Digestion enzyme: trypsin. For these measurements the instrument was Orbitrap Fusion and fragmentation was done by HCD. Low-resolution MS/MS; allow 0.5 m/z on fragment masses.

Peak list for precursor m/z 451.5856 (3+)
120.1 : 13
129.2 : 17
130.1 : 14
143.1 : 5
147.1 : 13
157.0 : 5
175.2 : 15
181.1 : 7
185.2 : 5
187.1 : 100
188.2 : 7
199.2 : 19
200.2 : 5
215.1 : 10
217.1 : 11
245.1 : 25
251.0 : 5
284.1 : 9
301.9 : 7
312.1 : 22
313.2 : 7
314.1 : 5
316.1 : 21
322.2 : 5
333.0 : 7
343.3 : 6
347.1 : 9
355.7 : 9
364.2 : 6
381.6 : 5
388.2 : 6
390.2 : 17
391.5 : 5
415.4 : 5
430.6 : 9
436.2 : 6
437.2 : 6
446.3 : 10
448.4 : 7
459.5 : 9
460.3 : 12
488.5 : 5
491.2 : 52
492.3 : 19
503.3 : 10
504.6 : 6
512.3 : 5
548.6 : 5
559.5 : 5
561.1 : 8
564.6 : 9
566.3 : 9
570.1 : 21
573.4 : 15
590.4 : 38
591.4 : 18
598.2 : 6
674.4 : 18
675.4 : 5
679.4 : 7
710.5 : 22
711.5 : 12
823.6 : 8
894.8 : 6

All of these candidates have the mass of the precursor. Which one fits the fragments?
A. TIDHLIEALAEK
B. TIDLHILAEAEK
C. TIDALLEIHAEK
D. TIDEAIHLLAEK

(D)
The counts of b and y ions that match are 7 for A, 6 for B, 7 for C and 13 for D.

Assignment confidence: firm
Peak annotations: 187.1 [a2+] | 312.1 [b3-H2O+] | 710.5 [y6+] | 570.1 [y10++] | 129.2 [y1-H2O+] | 573.4 [y5+] | 147.1 [y1+] | 711.5 [y6+ iso1] | 460.3 [y4+] | 215.1 [b2+] | 355.7 [y6++] | 823.6 [y7+] | 322.2 [b6++]